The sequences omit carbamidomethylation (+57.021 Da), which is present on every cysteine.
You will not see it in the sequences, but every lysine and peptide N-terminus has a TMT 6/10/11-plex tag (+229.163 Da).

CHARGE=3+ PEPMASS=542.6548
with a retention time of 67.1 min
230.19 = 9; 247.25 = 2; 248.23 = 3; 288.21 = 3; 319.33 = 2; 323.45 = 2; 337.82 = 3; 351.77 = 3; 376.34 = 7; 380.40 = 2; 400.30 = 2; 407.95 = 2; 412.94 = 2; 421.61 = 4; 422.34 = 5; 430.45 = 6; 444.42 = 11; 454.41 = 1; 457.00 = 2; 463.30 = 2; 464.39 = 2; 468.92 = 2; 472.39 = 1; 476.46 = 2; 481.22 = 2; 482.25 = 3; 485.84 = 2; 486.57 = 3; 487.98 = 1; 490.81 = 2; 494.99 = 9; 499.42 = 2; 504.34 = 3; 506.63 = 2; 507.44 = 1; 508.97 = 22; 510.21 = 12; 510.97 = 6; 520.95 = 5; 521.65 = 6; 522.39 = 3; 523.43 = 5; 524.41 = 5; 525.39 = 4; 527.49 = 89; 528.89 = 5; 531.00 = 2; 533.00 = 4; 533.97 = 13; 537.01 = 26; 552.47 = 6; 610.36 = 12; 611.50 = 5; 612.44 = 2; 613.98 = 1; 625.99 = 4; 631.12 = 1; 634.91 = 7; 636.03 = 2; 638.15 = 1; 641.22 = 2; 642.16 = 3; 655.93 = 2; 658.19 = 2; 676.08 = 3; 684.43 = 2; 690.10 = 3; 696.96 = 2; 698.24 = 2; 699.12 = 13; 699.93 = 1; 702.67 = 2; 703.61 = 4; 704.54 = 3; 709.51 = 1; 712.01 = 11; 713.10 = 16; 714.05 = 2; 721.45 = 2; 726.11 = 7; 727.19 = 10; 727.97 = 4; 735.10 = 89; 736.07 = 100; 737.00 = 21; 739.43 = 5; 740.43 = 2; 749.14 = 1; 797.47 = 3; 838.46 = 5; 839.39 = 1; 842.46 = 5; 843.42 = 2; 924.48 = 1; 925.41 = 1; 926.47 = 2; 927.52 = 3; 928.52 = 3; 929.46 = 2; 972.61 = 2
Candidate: S(fo)KGQESFK
Probability correct: 40%
Precursor neutral mass: 1624.943 Da
Labelled peaks:
- 376.34: y1
- 444.42: b4²⁺
- 508.97: b5²⁺
- 523.43: y2
- 537.01: parent-H2O³⁺
- 610.36: y3
- 611.50: y3 isotope
- 739.43: y4
- 740.43: y4 isotope

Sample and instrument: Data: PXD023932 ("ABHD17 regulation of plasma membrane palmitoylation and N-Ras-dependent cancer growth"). Taxonomy: Homo sapiens. The sample: strain: OCI-AML3; material: cells. Proteins were proteolysed with trypsin. Fragmentation = CID. Low-resolution MS/MS; allow 0.5 m/z on fragment masses.